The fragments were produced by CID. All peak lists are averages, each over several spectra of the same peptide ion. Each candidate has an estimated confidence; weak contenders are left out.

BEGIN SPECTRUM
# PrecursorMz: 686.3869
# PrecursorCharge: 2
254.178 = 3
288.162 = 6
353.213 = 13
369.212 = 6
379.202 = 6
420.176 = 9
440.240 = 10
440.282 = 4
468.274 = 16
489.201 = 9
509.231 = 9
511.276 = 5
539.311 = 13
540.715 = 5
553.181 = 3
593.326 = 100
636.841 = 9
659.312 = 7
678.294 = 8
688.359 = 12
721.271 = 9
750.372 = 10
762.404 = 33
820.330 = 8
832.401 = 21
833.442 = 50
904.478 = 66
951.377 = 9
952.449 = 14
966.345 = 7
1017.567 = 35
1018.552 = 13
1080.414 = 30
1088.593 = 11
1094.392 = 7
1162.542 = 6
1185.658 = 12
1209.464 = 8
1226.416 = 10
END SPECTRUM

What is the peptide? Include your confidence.
* VSPALAAGC[+57.0215]TVVVK [99%]

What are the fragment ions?
m/z 762.404: y7
m/z 833.442: y8
m/z 904.478: y9
m/z 1017.567: y10
m/z 1088.593: y11
m/z 1185.658: y12
m/z 593.326: y12++
m/z 636.841: y13++
m/z 468.274: b5
m/z 539.311: b6
m/z 688.359: y6-NH3
m/z 440.282: a5
m/z 353.213: internal PALA
m/z 369.212: internal SPAL

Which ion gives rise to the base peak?
m/z 593.326: y12++, the last 12 residues (PALAAGCTVVVK), charge 2+.

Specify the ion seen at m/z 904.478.
The peak at m/z 904.478 is y9: the last 9 residues (AAGCTVVVK), charge 1+.

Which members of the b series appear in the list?
b5 and b6.

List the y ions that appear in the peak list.
y7, y8, y9, y10, y11, y12 and y13.